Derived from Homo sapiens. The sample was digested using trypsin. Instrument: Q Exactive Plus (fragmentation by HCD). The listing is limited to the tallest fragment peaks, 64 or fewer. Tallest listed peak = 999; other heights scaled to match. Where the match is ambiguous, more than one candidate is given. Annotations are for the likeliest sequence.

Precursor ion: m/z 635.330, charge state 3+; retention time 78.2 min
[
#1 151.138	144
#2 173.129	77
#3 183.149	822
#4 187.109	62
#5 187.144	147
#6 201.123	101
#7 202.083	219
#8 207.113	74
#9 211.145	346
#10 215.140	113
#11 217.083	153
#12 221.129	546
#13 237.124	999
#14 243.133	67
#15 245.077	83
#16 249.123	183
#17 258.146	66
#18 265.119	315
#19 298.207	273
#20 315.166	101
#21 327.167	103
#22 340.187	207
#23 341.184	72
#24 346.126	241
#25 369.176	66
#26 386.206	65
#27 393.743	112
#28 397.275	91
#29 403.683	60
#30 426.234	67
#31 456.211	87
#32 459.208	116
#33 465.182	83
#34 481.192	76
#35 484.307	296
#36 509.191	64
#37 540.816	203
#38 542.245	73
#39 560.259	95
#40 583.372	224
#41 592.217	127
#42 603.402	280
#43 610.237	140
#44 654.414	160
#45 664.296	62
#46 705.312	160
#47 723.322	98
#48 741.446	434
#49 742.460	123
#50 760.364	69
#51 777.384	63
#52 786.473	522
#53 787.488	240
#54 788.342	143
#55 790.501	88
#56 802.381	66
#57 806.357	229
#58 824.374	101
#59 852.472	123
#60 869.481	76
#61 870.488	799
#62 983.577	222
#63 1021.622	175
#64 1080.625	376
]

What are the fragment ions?
| m/z | ion |
|---|---|
| 151.138 | y1+ |
| 183.149 | int. PI-CO |
| 187.109 | int. VS |
| 187.144 | int. LT-CO |
| 211.145 | int. PI |
| 215.140 | int. LT |
| 217.083 | int. TD |
| 237.124 | a2+ |
| 243.133 | int. EL |
| 245.077 | int. DE |
| 258.146 | int. SAV |
| 265.119 | b2+ |
| 298.207 | y2+ |
| 340.187 | int. PIE |
| 346.126 | int. TDE |
| 397.275 | y3+ |
| 459.208 | int. TDEL |
| 481.192 | b4+ |
| 484.307 | y4+ |
| 509.191 | int. YTDE |
| 540.816 | y10++ |
| 583.372 | y5+ |
| 610.237 | b5+ |
| 654.414 | y6+ |
| 705.312 | b6-H2O+ |
| 723.322 | b6+ |
| 741.446 | y7+ |
| 806.357 | b7-H2O+ |
| 824.374 | b7+ |
| 852.472 | y8-H2O+ |
| 870.488 | y8+ |
| 983.577 | y9+ |
| 1080.625 | y10+ |

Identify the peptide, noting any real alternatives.
TYTDELTPIESAVSVFK[+4.0251]
Reliability: very strong

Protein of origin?
NADH dehydrogenase [ubiquinone] iron-sulfur protein 3, mitochondrial (NDUFS3, O75489), residues 145 to 161.

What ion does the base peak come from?
The ion at m/z 237.124 is a2+, corresponding to the first 2 residues (TY), charge 1+, minus CO.

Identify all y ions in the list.
y1, y2, y3, y4, y5, y6, y7, y8, y9 and y10.

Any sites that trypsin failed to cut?
Missed sites: 0.